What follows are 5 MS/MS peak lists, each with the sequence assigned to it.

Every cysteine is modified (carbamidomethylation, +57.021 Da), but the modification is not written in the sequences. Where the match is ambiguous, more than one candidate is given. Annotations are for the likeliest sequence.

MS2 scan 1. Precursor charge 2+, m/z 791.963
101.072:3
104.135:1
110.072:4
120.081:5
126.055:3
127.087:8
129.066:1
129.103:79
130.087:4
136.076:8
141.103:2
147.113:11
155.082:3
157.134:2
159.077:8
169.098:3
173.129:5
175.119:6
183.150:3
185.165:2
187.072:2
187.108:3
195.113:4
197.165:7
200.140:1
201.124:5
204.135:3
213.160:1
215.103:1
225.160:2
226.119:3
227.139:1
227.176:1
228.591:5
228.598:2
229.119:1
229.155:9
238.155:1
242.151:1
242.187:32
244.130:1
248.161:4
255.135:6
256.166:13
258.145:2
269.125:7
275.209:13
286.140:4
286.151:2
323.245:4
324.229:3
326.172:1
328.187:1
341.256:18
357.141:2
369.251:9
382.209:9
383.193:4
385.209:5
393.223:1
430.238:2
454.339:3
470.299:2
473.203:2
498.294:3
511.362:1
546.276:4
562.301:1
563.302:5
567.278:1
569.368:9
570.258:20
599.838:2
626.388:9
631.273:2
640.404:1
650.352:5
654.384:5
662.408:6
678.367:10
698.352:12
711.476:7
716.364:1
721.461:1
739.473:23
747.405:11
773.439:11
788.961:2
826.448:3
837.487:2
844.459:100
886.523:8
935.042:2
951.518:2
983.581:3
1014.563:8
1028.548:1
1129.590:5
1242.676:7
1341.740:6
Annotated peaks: 147.11 y1, 275.21 y2, 650.35 y5, 747.41 y6, 844.46 y7, 1014.56 y9, 1129.59 y10, 1242.68 y11, 1341.74 y12, 242.19 b2, 341.26 b3, 454.34 b4, 569.37 b5, 626.39 b6, 739.47 b7, 129.10 y1-H2O, 130.09 y1-NH3, 826.45 y7-H2O, 225.16 b2-NH3, 323.25 b3-H2O, 324.23 b3-NH3, 721.46 b7-H2O, 711.48 a7, 185.17 int(VL-CO), 195.11 int(PP), 201.12 int(LD-CO), 213.16 int(VL), 229.12 int(LD), 244.13 int(DK), 286.14 int(LDG), 328.19 int(VLD), 383.19 int(DGIP), 385.21 int(VLDG), 473.20 int(PPYD), 570.26 int(PPPYD), 698.35 int(PPPYDK), 136.08 immonium Y
ID: LKVLDGIPPPYDKK (high, 99%)
Mods: none | Formula: C75H123N17O20 | Calculated monoisotopic mass: 1581.9130 Da | Matched intensity: 65% | Stretches of unproven order: L1-K2, P10-D12

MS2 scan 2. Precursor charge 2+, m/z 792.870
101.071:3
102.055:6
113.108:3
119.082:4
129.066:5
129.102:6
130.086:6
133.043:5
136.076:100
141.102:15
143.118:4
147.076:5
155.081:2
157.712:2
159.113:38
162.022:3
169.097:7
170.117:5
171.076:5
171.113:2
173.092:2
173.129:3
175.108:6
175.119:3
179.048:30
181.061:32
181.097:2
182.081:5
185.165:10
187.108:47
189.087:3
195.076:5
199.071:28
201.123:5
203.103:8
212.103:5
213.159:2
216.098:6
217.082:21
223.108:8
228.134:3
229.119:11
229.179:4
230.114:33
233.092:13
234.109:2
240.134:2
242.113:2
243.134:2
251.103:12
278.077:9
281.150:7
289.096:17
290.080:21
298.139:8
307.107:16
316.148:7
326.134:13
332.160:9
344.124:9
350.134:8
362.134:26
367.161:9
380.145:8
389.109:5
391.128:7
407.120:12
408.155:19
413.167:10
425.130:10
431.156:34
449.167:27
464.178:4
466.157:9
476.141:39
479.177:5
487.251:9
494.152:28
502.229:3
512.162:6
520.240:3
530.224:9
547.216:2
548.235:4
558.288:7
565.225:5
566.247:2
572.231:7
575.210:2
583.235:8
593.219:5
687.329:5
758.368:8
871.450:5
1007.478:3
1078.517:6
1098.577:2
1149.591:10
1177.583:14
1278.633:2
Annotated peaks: 179.05 y1, 307.11 y2, 408.16 y3, 1007.48 b9, 1078.52 b10, 1177.58 b11, 1278.63 b12, 289.10 y2-H2O, 290.08 y2-NH3, 391.13 y3-NH3, 547.22 b4-NH3, 102.06 a1, 1149.59 a11, 212.10 int(TAG-H2O), 228.13 int(GAV), 230.11 int(TAG), 101.07 immonium Q, 133.04 immonium C(cam), 136.08 immonium Y
ID: EYRDLTTAGAVTQC (fairly high, 90%)
Mods: only the fixed ones | Formula: C65H105N19O25S | Calculated monoisotopic mass: 1583.7250 Da | Matched intensity: 29% | Stretches of unproven order: E1-G9

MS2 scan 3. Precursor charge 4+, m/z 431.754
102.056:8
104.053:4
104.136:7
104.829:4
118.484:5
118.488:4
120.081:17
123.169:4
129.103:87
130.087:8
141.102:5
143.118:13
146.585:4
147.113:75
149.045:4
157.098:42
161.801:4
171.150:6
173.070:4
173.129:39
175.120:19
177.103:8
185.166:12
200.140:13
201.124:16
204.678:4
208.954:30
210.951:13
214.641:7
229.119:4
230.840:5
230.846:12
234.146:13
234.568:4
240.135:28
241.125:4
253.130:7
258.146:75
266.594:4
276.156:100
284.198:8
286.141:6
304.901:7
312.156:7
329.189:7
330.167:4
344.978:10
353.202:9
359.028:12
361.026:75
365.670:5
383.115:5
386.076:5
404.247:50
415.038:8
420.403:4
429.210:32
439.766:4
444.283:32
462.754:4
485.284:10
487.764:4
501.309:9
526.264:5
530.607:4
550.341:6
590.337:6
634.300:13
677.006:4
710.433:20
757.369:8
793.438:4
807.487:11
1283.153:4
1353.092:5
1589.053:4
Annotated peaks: 147.11 y1, 234.15 y2, 444.28 y4, 550.34 y10^2, 258.15 b2, 429.21 b4, 526.26 b5, 129.10 y1-H2O, 130.09 y1-NH3, 240.14 b2-H2O, 312.16 int(VET-H2O), 330.17 int(VET), 102.06 immonium E
ID: KENGPVVETVKVPLSK (fairly high, 90%)
Mods: none | Formula: C77H134N20O24 | Calculated monoisotopic mass: 1722.9880 Da | Matched intensity: 34% | Stretches of unproven order: K1-E2, N3-G4, V7-V12, P13-L14

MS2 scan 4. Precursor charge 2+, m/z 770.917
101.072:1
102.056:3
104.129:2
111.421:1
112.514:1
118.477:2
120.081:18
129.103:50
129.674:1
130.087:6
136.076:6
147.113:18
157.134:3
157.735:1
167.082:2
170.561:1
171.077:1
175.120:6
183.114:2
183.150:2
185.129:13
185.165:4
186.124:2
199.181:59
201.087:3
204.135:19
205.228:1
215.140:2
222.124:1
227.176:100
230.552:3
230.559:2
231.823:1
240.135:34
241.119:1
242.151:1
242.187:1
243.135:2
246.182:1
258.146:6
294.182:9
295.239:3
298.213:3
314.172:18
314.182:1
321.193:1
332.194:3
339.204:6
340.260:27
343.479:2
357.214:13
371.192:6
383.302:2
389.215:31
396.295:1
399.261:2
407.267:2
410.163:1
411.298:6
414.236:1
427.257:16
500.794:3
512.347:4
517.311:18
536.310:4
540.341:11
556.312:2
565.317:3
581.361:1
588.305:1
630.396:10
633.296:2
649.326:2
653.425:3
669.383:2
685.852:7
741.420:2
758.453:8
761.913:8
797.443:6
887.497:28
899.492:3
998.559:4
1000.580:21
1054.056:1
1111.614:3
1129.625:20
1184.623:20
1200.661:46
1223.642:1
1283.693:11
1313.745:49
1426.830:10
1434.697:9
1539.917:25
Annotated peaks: 147.11 y1, 294.18 y2, 407.27 y3, 536.31 y4, 899.49 y7, 998.56 y8, 1184.62 y10, 1283.69 y11, 258.15 b2, 357.21 b3, 414.24 b4, 129.10 y1-H2O, 130.09 y1-NH3, 240.14 b2-H2O, 241.12 b2-NH3, 339.20 b3-H2O, 102.06 a1, 761.91 p-H2O^2, 120.08 immonium F, 136.08 immonium Y
ID: EKVGEVTYVELFK (high, 99%)
Mods: none | Formula: C72H113N15O22 | Calculated monoisotopic mass: 1539.8185 Da | Matched intensity: 25% | Stretches of unproven order: E1-K2, T7-V9

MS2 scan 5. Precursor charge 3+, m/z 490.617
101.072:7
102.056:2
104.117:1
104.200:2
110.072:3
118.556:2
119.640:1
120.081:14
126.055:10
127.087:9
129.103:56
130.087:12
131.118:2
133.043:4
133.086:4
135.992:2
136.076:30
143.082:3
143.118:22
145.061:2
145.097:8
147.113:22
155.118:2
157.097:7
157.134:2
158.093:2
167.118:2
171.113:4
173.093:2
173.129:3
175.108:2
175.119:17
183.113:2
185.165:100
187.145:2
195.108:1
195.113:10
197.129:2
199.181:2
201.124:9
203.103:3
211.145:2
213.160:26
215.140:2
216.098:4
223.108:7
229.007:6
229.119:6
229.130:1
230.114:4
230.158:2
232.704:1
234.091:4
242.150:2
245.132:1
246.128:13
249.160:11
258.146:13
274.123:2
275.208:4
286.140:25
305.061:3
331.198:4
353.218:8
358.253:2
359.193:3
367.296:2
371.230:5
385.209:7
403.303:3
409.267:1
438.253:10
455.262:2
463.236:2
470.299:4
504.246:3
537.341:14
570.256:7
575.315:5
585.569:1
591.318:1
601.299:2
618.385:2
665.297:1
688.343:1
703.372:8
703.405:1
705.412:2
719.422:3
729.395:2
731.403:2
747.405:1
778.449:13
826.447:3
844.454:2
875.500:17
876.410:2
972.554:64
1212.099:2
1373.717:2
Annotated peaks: 147.11 y1, 275.21 y2, 403.30 y3, 778.45 y6, 875.50 y7, 438.25 y7^2, 972.55 y8, 213.16 b2, 385.21 b4, 129.10 y1-H2O, 130.09 y1-NH3, 185.17 a2, 143.12 int(GI-CO), 167.12 int(PP-CO), 171.11 int(GI), 195.11 int(PP), 201.12 int(LD-CO), 211.15 int(IP), 229.12 int(LD), 286.14 int(LDG), 504.25 int(PYDK), 570.26 int(PPPYD), 601.30 int(PPYDK), 729.40 int(PPYDKK), 136.08 immonium Y
ID: VLDGIPPPYDKKK (high, 99%)
Mods: none | Formula: C69H112N16O19 | Calculated monoisotopic mass: 1468.8290 Da | Matched intensity: 61% | Stretches of unproven order: V1-L2, D3-G4, P8-D10

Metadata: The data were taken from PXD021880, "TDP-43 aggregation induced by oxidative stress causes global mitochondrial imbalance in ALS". The biological material was derived from Mus musculus. The digestion used trypsin. Recorded on Q Exactive HF. Fragment peaks have been charge-reduced to 1+ wherever their charge could be determined.